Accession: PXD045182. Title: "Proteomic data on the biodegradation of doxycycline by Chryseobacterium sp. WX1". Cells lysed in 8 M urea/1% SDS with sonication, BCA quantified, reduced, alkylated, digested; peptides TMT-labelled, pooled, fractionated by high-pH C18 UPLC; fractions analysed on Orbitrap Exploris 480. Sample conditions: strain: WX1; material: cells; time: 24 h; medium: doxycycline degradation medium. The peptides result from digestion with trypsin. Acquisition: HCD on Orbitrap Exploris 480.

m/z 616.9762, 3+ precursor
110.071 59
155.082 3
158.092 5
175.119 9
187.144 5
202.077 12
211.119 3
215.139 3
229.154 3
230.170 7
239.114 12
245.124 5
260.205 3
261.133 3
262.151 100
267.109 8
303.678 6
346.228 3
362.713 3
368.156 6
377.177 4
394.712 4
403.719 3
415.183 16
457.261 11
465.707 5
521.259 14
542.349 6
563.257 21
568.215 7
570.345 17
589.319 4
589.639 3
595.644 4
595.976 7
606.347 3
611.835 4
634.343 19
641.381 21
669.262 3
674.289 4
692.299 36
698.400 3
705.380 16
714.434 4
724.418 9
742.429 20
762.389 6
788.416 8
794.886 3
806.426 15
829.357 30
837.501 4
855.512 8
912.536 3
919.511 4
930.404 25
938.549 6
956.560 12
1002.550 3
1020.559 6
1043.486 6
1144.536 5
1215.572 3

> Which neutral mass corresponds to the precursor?
Using (m/z − 1.00728) × 3, the mass is 1847.907 Da.

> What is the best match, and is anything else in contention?
  (+229.16)-M(+15.99)SGIATLTHEWDSR	99%

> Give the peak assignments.
- y2, 262.151
- immonium H, 110.071
- y5, 692.299
- y6, 829.357
- y7, 930.404
- y4, 563.257
- b5-64, 641.381
- b6-64, 742.429
- b4, 634.343
- b4-64, 570.345
- b5, 705.380
- y6^2, 415.183
- b6, 806.426
- b3, 521.259
- internal TH, 239.114
- b8-64, 956.560
- b3-64, 457.261
- y1, 175.119
- b7-64, 855.512
- b6-18, 788.416
- internal HE, 267.109
- precursor-64^3 13C, 595.976
- intact tag, 230.170
- internal HEWD, 568.215
- y8, 1043.486
- b8, 1020.559
- internal THE, 368.156
- internal TL-28, 187.144
- y7^2, 465.707
- y9, 1144.536
- y2-17, 245.124
- y1-17, 158.092
- y3, 377.177
- y5-18, 674.289
- b7, 919.511
- precursor-64^3, 595.644
- y10, 1215.572
- internal TL, 215.139
- a4, 606.347
- internal TH-28, 211.119
- b8-18, 1002.550

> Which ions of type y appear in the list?
y1, y2, y3, y4, y5, y6, y7, y8, y9 and y10.

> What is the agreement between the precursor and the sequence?
The theoretical m/z is 616.9752, which gives an error of +1.6 ppm.